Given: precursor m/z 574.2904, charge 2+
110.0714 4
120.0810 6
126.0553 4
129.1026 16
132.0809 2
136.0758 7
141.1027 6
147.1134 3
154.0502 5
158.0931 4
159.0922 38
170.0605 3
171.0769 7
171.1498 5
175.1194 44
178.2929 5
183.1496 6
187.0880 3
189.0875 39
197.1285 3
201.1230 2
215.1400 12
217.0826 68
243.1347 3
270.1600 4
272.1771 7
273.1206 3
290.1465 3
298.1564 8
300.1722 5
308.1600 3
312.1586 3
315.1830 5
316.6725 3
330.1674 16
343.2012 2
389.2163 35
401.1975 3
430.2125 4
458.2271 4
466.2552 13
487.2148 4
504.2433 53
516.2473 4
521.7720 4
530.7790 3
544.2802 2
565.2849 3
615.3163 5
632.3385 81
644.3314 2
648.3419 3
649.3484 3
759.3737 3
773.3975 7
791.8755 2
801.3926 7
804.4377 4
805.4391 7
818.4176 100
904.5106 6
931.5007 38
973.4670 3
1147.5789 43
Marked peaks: y1+ +R at 175.12, y2+ +D at 290.15, y3+ +V at 389.22, y4+ +D at 504.24, y5+ +K at 632.34, y5++ at 316.67, y6+ +W at 818.42, y7+ +L at 931.50, y7++ at 466.26, y8++ +E at 530.78, b2+ +SE at 217.08, b3+ +L at 330.17, b4+ +W at 516.25, b6+ +KD at 759.37, b8+ +VD at 973.47, y1-NH3+ at 158.09, y2-NH3+ at 273.12, y4-NH3+ at 487.21, y5-NH3+ at 615.32, y5-NH3++ at 308.16, y6-NH3+ at 801.39, y6-NH3++ at 401.20, y8-H2O++ at 521.77, b3-H2O+ at 312.16, a2+ at 189.09, parent-H2O++ at 565.28, parent+ at 1147.58, internal EL-CO at 215.14, internal EL at 243.13, internal LW-CO at 272.18, internal LW at 300.17, internal WK at 315.18, internal KDV at 343.20, internal WKD at 430.21, internal KDVD at 458.23, immonium W at 159.09
Rank 1: SELWKDVDR
Confidence: very strong
Other candidates: none
Chemical formula: C50H78N14O17 | Monoisotopic mass: 1146.5669 Da | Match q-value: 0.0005 | Neutral mass: 1146.566 Da | Peptide ends: one end was not made by the enzyme | Order taken from the database: none

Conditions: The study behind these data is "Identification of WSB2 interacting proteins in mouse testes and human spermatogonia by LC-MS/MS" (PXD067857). Species listed for the study: Homo sapiens and Mus musculus. The digesting enzyme was trypsin. For these measurements the instrument was Orbitrap Fusion Lumos. Multiply charged fragments may be listed at their singly charged m/z, since the data were charge-deconvoluted.